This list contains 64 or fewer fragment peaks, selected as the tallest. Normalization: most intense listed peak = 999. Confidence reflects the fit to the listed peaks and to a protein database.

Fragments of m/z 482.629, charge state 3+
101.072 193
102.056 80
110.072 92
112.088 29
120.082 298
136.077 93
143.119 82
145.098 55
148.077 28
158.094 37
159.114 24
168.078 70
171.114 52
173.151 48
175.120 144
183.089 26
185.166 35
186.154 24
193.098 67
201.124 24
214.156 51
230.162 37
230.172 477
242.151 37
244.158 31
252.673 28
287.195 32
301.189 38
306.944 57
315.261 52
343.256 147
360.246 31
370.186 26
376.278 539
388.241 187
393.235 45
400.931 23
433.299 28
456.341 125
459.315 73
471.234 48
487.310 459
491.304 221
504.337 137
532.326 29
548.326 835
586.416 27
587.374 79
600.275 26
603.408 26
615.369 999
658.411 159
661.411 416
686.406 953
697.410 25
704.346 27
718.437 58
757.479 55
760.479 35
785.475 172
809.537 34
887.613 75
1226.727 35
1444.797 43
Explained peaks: 101.072 [immonium Q], 143.119 [int. AV-CO], 171.114 [int. AV], 201.124 [int. TV], 230.172 [whole tag], 287.195 [b1], 360.246 [a2], 376.278 [y1], 388.241 [b2], 459.315 [a3], 487.310 [b3], 491.304 [y2], 548.326 [y3], 587.374 [a4], 615.369 [b4], 658.411 [a5], 661.411 [y4], 686.406 [b5], 757.479 [a6], 760.479 [y5], 785.475 [b6]
Suggested sequence: [TMT6plex]-GTVQAVLGDK[TMT6plex] - confident, 99%
Modified residues: a TMT 6/10/11-plex tag on the N-terminus and a TMT 6/10/11-plex tag on K10; Chemical formula: C58[13C]8H114N14[15N]2O19; Theoretical neutral mass: 1444.8655 Da; Share of listed intensity explained: 71%; Cleavages seen: 9 of 9; Taxon: Cupriavidus necator; Measured neutral mass: 1444.865 Da

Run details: Source organism: Cupriavidus necator H16. Experimental condition: strain: H16; material: cells. Protease: trypsin. Run on Q Exactive. Where isotope peaks gave a fragment's charge, it was converted to its singly charged m/z.